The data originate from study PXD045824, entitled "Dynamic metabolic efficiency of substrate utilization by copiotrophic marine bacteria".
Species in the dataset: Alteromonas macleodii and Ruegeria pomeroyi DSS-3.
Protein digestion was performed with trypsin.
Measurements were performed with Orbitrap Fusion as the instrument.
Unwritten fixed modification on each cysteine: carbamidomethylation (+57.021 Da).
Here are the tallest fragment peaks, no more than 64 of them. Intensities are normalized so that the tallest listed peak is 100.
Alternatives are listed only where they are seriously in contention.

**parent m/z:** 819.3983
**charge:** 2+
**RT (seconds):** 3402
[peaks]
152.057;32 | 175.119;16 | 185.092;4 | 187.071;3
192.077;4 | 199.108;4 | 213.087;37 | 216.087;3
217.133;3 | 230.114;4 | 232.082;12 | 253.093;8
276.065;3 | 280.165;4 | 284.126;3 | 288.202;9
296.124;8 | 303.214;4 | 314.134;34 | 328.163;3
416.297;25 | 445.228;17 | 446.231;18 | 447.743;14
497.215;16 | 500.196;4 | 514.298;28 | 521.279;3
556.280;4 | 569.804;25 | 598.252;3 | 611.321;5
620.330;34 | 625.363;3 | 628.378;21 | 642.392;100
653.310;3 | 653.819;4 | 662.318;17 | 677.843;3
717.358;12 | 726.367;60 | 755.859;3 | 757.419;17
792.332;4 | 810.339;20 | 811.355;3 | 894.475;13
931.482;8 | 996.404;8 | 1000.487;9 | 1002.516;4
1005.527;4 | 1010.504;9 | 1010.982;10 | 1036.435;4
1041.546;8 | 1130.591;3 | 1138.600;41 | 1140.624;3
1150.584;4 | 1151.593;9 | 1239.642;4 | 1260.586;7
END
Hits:
- ADPDTPFHDPELRK, 99%
Mods: none; Elemental formula: C72H108N20O24; Calculated monoisotopic mass: 1636.7845 Da; Bonds covered: 10 of 13; Taxon: Ruegeria pomeroyi; Measured neutral mass: 1636.782 Da
What each peak is:
185.092 DP-CO internal
187.071 b2
199.108 TP internal
213.087 DP internal
253.093 HD internal
284.126 b3
296.124 PDT-H2O internal
303.214 y2
314.134 PDT internal
416.297 y3
447.743 y7^2+
497.215 PFHD internal
500.196 b5
521.279 y8^2+
569.804 y9^2+
611.321 y10-H2O^2+
620.330 y10^2+
625.363 y5-NH3
642.392 y5
677.843 y11^2+
717.358 y12-H2O^2+
726.367 y12^2+
757.419 y6
894.475 y7
996.404 b9
1041.546 y8
1138.600 y9
1239.642 y10